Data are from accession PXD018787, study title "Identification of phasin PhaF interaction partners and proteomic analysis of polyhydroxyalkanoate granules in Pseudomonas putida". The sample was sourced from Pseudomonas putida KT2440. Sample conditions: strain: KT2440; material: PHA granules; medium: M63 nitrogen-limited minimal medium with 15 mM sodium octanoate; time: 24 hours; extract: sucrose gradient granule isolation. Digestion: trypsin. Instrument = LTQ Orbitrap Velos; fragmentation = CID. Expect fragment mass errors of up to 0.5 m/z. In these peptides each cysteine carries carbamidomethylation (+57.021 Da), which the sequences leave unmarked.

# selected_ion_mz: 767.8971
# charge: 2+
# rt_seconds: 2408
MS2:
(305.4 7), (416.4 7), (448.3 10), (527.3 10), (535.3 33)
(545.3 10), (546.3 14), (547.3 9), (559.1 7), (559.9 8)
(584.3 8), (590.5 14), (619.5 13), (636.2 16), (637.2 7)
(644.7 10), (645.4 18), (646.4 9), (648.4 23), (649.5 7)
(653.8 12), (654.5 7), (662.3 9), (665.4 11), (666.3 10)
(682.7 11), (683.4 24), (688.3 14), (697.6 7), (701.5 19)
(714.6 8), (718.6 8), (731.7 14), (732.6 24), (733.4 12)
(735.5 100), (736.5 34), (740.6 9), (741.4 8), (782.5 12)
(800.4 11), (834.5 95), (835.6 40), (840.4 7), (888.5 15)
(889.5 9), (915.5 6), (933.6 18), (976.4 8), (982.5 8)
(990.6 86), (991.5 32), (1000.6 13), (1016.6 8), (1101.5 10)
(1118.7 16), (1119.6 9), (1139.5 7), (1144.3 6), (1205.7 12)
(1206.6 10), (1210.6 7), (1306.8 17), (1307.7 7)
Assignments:
y4	448.3
y5	535.3
y6	648.4
y7	735.5
y8	834.5
y9	933.6
y10	990.6
y11	1118.7
y11++	559.9
y12	1205.7
y13	1306.8
b5	545.3
b7	701.5
b8	800.4
b10	1000.6
y9-H2O	915.5
b5-H2O	527.3
b6-H2O	584.3
b7-H2O	683.4
b8-H2O	782.5
b10-H2O	982.5
y6 M+1	649.5
y7 M+1	736.5
y8 M+1	835.6
y10 M+1	991.5
y11 M+1	1119.6
y12 M+1	1206.6
y13 M+1	1307.7
Candidate: VETSQGVVSLSSDVK - confident
Theoretical neutral mass: 1533.7886 Da | Precursor error: -5.8 ppm | Intensity explained: 65% | Cleavages seen: 10 of 14 | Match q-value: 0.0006 | Residues whose order the peaks leave open: V1-E2, S12-K15